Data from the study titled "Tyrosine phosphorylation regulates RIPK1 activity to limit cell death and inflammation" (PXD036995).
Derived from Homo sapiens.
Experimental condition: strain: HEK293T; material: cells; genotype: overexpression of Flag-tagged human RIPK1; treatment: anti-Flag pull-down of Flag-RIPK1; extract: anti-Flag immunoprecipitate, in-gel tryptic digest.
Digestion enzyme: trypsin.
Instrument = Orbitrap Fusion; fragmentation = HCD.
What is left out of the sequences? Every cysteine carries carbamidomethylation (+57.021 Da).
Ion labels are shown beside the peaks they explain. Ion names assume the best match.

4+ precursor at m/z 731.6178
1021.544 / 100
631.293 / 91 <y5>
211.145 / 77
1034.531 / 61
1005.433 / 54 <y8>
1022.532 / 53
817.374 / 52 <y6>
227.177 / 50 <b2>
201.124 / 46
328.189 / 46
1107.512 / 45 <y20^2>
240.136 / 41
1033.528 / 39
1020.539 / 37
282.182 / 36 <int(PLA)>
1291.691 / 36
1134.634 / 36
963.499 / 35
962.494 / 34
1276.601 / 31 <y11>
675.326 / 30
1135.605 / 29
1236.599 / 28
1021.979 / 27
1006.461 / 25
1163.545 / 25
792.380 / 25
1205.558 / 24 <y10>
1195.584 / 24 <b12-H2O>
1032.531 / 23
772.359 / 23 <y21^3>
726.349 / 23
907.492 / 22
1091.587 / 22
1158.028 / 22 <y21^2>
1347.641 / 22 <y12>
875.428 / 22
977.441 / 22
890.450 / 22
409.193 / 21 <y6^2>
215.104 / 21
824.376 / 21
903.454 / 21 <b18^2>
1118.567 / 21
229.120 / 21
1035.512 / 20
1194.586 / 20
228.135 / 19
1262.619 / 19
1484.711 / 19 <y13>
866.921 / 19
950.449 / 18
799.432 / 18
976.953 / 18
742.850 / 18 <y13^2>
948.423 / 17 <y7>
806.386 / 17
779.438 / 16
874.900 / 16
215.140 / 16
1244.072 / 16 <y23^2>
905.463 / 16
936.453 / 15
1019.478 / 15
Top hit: LLPLATTGDGNCLLHAASLGMWGFHDR
Probability: 0.99
Next best: n/a
PTMs: only the fixed ones | Elemental formula: C129H199N37O37S2 | Theoretical neutral mass: 2922.4269 Da | Precursor error: +5.2 ppm | Intensity explained: 31% | Order taken from the database: P3-L4, A5-T6, G8-L14, G23-R27